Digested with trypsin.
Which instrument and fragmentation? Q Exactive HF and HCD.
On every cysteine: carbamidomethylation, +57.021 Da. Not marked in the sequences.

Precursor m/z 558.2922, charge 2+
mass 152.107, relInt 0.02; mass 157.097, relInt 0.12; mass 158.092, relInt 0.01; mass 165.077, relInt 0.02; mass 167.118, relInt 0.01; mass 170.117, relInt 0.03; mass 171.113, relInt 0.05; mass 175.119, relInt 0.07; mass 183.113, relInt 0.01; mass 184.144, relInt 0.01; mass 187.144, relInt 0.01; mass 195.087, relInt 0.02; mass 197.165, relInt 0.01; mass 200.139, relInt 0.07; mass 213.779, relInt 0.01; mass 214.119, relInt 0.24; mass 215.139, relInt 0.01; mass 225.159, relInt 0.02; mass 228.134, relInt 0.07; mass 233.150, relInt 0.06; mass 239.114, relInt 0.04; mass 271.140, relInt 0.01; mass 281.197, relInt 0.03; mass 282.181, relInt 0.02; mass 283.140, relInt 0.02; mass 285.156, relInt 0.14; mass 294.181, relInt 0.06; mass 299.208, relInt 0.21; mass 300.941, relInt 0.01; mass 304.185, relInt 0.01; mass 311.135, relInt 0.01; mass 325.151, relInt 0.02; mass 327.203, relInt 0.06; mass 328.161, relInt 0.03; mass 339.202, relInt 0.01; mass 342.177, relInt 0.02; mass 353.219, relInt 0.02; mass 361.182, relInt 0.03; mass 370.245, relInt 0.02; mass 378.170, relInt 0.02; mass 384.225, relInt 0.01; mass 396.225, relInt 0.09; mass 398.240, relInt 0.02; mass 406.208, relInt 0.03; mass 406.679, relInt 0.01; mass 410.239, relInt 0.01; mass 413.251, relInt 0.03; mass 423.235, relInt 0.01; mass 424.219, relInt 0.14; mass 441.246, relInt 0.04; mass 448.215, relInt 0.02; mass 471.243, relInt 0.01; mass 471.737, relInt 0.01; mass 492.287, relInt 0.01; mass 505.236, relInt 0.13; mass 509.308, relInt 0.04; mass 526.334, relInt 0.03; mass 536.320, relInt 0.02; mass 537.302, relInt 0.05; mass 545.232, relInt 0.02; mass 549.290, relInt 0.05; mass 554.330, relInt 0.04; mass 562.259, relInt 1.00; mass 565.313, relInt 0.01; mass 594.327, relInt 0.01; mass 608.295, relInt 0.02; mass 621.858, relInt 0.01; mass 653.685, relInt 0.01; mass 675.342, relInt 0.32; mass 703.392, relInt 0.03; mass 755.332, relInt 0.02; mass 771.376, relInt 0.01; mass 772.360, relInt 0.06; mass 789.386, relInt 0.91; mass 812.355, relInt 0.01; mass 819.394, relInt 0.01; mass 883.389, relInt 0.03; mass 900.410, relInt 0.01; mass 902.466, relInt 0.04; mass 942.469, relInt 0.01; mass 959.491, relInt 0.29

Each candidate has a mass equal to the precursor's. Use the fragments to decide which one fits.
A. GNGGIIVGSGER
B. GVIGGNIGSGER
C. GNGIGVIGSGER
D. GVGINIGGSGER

D. Matched b and y ion counts: 4 for A, 9 for B, 5 for C and 14 for D.

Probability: 0.99
Explained peaks: 157.10 b2+, 158.09 y1-NH3+, 171.11 int GI, 175.12 y1+, 200.14 int IN-CO, 214.12 b3+, 228.13 int IN, 285.16 int GIN, 299.21 a4+, 327.20 b4+, 342.18 int NIGG, 361.18 y3+, 384.23 int VGIN, 398.24 int GINI, 413.25 a5+, 423.24 b5-H2O+, 424.22 b5-NH3+, 441.25 b5+, 448.22 y4+, 471.24 y10-H2O++, 471.74 y10-NH3++, 505.24 y5+, 526.33 a6+, 536.32 b6-H2O+, 537.30 b6-NH3+, 545.23 y6-NH3+, 549.29 p-H2O++, 554.33 b6+, 562.26 y6+, 594.33 b7-NH3+, 675.34 y7+, 771.38 y8-H2O+, 772.36 y8-NH3+, 789.39 y8+, 902.47 y9+, 942.47 y10-NH3+, 959.49 y10+